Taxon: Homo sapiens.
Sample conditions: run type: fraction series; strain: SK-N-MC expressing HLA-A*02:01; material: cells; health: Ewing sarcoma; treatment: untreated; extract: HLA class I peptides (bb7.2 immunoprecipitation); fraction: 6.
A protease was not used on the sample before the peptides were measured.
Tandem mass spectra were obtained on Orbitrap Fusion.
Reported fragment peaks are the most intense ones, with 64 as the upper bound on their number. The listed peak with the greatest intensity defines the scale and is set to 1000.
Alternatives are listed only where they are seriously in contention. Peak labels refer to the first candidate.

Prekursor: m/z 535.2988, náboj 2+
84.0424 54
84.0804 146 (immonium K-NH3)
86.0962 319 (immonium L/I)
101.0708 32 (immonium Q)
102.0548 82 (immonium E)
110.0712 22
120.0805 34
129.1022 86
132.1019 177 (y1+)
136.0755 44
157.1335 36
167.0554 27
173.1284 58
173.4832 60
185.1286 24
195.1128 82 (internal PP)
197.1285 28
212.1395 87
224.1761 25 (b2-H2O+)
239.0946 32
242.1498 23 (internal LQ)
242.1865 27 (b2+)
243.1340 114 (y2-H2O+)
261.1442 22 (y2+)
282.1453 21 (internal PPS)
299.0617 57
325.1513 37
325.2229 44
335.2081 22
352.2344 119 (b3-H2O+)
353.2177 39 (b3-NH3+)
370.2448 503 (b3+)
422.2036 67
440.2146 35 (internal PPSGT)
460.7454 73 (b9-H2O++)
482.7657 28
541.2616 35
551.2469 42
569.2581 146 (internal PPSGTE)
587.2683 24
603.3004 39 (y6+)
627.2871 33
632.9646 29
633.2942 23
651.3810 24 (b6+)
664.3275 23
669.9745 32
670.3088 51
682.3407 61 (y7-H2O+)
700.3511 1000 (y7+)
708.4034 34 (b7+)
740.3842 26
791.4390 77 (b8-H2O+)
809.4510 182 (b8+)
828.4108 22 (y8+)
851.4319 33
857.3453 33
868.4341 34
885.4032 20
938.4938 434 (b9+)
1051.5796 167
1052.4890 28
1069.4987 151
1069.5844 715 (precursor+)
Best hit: KLQPPSGTEL
Confidence: 99%
Error: +1.4 ppm
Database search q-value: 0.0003
Observed mass: 1068.583 Da